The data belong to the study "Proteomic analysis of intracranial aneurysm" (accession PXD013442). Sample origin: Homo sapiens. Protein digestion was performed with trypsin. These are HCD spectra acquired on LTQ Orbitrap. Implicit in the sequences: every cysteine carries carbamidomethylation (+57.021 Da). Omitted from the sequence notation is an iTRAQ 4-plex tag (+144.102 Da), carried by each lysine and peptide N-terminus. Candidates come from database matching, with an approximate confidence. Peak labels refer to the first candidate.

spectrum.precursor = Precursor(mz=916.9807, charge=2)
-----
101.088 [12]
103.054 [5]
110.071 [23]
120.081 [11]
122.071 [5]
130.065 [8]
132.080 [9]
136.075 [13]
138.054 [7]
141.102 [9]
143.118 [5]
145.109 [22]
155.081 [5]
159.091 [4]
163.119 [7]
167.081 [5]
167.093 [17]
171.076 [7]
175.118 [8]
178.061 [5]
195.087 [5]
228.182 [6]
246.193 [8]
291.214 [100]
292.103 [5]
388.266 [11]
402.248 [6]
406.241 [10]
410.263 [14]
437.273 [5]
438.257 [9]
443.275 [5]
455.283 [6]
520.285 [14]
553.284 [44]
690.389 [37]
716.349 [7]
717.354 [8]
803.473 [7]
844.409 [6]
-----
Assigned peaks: 291.214 y1, 553.284 b4, 690.389 y5, 110.071 imm. H, 145.109 intact tag, 167.093 GH-28 internal, 410.263 a3, 520.285 y3, 136.075 imm. Y, 406.241 y2, 438.257 b3, 716.349 b5, 803.473 y6, 844.409 b6, 195.087 GH internal, 159.091 imm. W
What it could be:
1. VGHDYQWIGLNDK - 99%
Modifications: only the fixed ones | Calculated mass: 1831.9461 Da | Protein match: Versican core protein (VCAN, P13611) | Species: Homo sapiens | Residues whose order the peaks leave open: V1-H3, G9-L10